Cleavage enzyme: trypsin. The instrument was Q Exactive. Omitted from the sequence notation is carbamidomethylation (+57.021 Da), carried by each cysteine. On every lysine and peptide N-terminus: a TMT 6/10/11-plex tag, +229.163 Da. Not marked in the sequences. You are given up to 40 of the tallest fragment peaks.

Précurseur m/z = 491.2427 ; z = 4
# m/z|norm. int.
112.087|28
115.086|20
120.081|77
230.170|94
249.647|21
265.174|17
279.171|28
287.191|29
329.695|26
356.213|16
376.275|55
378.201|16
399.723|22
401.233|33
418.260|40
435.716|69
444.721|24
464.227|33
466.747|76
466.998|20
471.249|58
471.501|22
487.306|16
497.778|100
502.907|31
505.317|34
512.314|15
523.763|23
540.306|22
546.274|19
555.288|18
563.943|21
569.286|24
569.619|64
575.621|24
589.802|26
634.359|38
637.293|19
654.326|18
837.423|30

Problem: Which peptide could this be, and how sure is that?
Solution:
- GNRES(ph)DGFREEK	0.99

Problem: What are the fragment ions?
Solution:
112.087 imm. R-NH3
120.081 imm. F
230.170 intact tag
279.171 b3++
287.191 b1+
376.275 y1+
378.201 b5-H3PO4++
401.233 b2+
435.716 b6-H3PO4++
464.227 b7-H3PO4++
466.747 prec-H3PO4++++
466.998 prec-H3PO4++++ M+1
487.306 y2-H2O+
497.778 y6++
505.317 y2+
540.306 b3-NH3+
555.288 y7++
589.802 y8-H3PO4++
634.359 y3+
654.326 y9-H3PO4++

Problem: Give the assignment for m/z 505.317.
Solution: The identity of the m/z 505.317 peak is y2+: the last 2 residues (EK), charge 1+.